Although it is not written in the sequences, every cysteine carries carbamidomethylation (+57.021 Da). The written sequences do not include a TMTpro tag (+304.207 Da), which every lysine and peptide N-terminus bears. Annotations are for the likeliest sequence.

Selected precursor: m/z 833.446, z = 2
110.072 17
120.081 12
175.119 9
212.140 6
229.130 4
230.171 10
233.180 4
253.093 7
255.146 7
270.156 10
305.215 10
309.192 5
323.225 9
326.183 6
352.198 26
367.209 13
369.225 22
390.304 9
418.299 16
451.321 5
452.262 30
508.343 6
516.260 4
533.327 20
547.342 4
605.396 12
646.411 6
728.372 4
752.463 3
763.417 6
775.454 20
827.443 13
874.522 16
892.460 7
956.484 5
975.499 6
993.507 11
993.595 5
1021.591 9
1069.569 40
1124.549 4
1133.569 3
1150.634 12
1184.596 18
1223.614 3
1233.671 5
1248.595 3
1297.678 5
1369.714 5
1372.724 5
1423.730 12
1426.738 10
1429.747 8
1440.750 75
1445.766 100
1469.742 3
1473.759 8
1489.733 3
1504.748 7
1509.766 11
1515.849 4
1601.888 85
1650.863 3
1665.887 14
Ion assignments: 175.119: y1 +R, 369.225: y3 +PP, 516.260: y4 +M[+15.9949], 1133.569: y9, 1248.595: y10 +D, 418.299: b1 +I, 533.327: b2 +D, 646.411: b3 +L, 775.454: b4 +E, 874.522: b5 +V, 1021.591: b6 +F, 1150.634: b7 +E, 1297.678: b8 +M[+15.9949], 255.146: y2-17, 352.198: y3-17, 452.262: y4-64, 728.372: y6-64, 827.443: y7-64, 956.484: y8-64, 1069.569: y9-64, 1184.596: y10-64, 1233.671: b8-64, 1473.759: b10-18, 390.304: a1, 993.595: a6, 1665.887: p, 120.081: Imm-F, 305.215: whole tag
Assignment: IDLEVFEM[+15.9949]PPR
Posterior probability: 99%
Chemical formula: C69[13C]7H121N15[15N]2O22S; Share of listed intensity explained: 42%; Backbone bonds with an ion: 9 of 10; Species: Homo sapiens; Order not fixed by the main ion series: none

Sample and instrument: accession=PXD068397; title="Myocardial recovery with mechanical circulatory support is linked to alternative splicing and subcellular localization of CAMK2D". Sample: Homo sapiens. Enzyme: trypsin. The instrument was Q Exactive HF-X. These are deconvoluted peaks, so an ion of higher charge, the precursor included, can appear at its 1+ m/z.